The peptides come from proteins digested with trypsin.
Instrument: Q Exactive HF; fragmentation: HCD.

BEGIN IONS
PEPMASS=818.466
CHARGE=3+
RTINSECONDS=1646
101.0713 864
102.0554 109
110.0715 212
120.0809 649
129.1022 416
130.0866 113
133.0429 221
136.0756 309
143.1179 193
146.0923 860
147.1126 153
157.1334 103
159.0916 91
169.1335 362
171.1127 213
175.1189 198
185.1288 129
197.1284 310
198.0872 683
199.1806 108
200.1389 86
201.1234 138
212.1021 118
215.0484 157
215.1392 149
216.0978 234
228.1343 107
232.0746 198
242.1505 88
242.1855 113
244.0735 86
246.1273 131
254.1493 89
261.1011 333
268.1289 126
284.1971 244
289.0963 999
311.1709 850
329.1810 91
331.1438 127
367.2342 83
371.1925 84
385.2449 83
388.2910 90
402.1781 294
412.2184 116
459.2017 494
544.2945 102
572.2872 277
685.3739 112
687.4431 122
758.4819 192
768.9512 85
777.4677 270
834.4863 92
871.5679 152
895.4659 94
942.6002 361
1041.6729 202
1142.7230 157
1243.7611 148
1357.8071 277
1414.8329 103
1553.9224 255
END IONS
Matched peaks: 147.11 = y1 | 388.29 = y3 | 687.44 = y6 | 758.48 = y7 | 871.57 = y8 | 942.60 = y9 | 1041.67 = y10 | 1142.72 = y11 | 1243.76 = y12 | 1357.81 = y13 | 1553.92 = y15 | 777.47 = y15++ | 834.49 = y16++ | 289.10 = b2 | 402.18 = b3 | 459.20 = b4 | 572.29 = b5 | 685.37 = b6 | 129.10 = y1-H2O | 130.09 = y1-NH3 | 768.95 = y15-NH3++ | 101.07 = a1 | 261.10 = a2 | 544.29 = a5 | 143.12 = int. IG-CO | 157.13 = int. AI-CO | 169.13 = int. PV-CO | 171.11 = int. IG | 185.13 = int. AI | 197.13 = int. PV | 198.09 = int. TN-H2O | 201.12 = int. TV | 212.10 = int. NP | 215.14 = int. IT | 216.10 = int. TN | 242.19 = int. LK | 284.20 = int. IGI | 311.17 = int. NPV | 329.18 = int. ITN | 331.14 = int. C(cam)IG | 371.19 = int. AAEV | 385.24 = int. GIIT | 412.22 = int. TNPV | 102.06 = imm E | 133.04 = imm C(cam)
Putative IDs:
* (cam)-AC(cam)IGIITNPVNTTVAIAAEVLKK	0.70